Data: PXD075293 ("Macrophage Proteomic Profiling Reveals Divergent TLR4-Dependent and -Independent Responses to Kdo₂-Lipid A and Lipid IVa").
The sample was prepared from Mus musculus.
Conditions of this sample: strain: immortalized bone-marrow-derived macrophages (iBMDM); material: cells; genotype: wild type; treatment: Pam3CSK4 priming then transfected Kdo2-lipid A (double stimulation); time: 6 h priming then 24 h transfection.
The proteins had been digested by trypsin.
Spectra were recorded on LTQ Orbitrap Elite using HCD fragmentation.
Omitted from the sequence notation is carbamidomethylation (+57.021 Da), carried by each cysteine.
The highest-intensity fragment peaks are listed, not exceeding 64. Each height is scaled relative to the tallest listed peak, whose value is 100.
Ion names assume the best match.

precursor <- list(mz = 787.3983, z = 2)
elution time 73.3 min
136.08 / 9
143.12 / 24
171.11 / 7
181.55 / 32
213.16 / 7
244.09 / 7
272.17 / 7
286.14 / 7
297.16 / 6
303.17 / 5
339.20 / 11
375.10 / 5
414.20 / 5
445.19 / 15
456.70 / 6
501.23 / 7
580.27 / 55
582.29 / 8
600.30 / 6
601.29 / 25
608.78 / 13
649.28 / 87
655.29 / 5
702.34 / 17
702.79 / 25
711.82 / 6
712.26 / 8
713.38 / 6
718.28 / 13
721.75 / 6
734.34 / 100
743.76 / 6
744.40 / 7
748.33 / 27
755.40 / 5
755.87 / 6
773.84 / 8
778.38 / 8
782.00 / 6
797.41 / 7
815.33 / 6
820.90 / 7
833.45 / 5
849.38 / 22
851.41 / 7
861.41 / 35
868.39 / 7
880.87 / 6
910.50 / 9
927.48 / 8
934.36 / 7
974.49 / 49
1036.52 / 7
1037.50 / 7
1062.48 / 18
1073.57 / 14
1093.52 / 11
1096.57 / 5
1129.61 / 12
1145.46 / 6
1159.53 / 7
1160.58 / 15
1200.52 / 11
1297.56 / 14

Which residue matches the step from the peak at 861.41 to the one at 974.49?
Gap of 113.08 observed, consistent with residue mass 113.08 for leucine or isoleucine (L/I).

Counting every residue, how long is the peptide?
Its length is 14 residues.

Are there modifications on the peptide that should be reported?
Yes, the peptide has oxidation on M9.

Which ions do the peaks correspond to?
ion	m/z
y4	445.19
y5	601.29
y6	748.33
y7	861.41
y8	974.49
y9	1073.57
y12²⁺	702.34
b2	171.11
b3	286.14
b4	414.20
b5	501.23
b6	600.30
b7	713.38
b10	1129.61
y7-CH4SO	797.41
y8-CH4SO	910.50
b6-H2O	582.29
a2	143.12
parent-CH4SO²⁺	755.40
parent-H2O²⁺	778.38

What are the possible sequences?
AVDQSVLLM[Oxidation]RPEAE (near certain, 99%)